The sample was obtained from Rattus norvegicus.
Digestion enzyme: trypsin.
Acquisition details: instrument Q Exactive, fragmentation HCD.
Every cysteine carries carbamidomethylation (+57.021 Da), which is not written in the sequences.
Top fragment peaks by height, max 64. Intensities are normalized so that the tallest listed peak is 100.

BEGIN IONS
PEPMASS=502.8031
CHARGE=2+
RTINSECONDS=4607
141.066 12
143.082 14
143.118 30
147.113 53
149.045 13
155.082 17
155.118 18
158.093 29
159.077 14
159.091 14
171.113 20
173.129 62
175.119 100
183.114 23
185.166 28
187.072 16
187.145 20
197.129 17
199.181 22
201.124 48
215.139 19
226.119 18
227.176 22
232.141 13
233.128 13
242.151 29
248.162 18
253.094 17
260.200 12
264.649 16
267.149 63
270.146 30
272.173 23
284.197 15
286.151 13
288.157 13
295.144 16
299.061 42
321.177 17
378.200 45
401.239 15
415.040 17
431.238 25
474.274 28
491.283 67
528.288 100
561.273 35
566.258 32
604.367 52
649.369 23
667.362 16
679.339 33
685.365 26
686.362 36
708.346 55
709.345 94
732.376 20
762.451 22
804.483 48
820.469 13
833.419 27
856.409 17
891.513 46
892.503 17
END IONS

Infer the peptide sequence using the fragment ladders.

The precursor ion (m/z 502.8031, charge 2+) has a neutral mass of 1003.592 Da.

Reading the y ions from the C-terminus, with water plus a proton (19.018) as the start:
y1 147.113: +128.095 = K
y3 321.177: +174.064 = tentatively S + S
y4 378.200: +57.023 = G
y5 491.283: +113.083 = L/I
y6 604.367: +113.084 = L/I
y8 804.483: +200.116 = perhaps L/I + S, or T + V (order unknown)
y9 891.513: +87.030 = S
MH+ exceeds the last y ion by 113.09, corresponding to L/I

b-ion ladder, read starting at the N-terminus, from a single proton (1.007):
b2 201.124: +200.117 = perhaps L/I + S, or T + V (order unknown)
b3 288.157: +87.033 = S
b4 401.239: +113.082 = L/I

Putting the steps together: LSSLLLG<174.064>K. This is not a full sequence. Leu and Ile weigh the same, so both are written L.

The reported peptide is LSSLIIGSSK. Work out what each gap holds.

174.064 = SS (calculated 174.064)
Calculated mass 1003.591 Da; observed 1003.592 Da.

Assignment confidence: 99%
Fragment ions: y1 = 147.113, y3 = 321.177, y4 = 378.200, y5 = 491.283, y6 = 604.367, y8 = 804.483, y9 = 891.513, b2 = 201.124, b3 = 288.157, b4 = 401.239, b2-H2O = 183.114, b3-H2O = 270.146, a2 = 173.129, IIG internal = 284.197
Likely interfering peptide: LAHDELPGFPQQR (3+, m/z 503.26): y1 = 175.119, y3 = 431.238, y4 = 528.288, b5 = 566.258, b6 = 679.339, y6 = 732.376, b8 = 833.419